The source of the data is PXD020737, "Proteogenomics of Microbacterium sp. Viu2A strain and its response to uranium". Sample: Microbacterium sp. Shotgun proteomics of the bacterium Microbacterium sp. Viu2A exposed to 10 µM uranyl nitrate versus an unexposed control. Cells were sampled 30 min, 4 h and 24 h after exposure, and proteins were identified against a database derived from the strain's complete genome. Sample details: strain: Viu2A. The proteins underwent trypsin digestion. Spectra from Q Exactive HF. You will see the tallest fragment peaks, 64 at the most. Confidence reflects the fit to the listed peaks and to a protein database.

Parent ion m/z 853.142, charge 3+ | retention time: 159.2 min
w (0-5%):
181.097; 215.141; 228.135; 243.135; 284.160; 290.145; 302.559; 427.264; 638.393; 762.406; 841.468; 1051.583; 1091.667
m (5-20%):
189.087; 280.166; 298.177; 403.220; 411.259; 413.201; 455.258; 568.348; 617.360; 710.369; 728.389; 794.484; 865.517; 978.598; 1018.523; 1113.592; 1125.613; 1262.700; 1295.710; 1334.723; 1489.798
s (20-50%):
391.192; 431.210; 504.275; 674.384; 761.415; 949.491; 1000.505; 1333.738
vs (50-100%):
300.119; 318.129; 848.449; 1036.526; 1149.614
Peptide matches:
1) STELPTVLGGLGVAILSTSSGLLTDR - confident
Elemental formula: C111H193N29O39; Monoisotopic mass: 2556.4010 Da; Explained intensity: 85%; Cleavages seen: 19 of 25; Source protein: Small ribosomal subunit protein uS8 (rpsH, A0A4Y4B6G3); Protein positions: 91-116; Residues the ladder does not order: S1-T2, P5-V7, G9-L11, D25-R26
Labelled peaks: {"y10": 1036.526, "b3-H2O": 300.119, "b3": 318.129, "y8": 848.449, "y11": 1149.614, "y9": 949.491, "y7": 761.415, "y6": 674.384, "y3": 391.192, "b4": 431.210, "y4": 504.275, "y13": 1333.738, "y12": 1262.700, "b2": 189.087, "b14": 1295.710, "internal-PTV": 298.177, "b7-H2O": 710.369, "y5": 617.360, "b4-H2O": 413.201, "y10-H2O": 1018.523, "internal-LPTV": 411.259, "a4": 403.220, "b12": 1125.613, "b7": 728.389, "y15": 1489.798, "internal-PTV-H2O": 280.166, "internal-EL": 243.135, "b8": 841.468, "y2": 290.145, "internal-LGG": 228.135, "internal-LT": 215.141}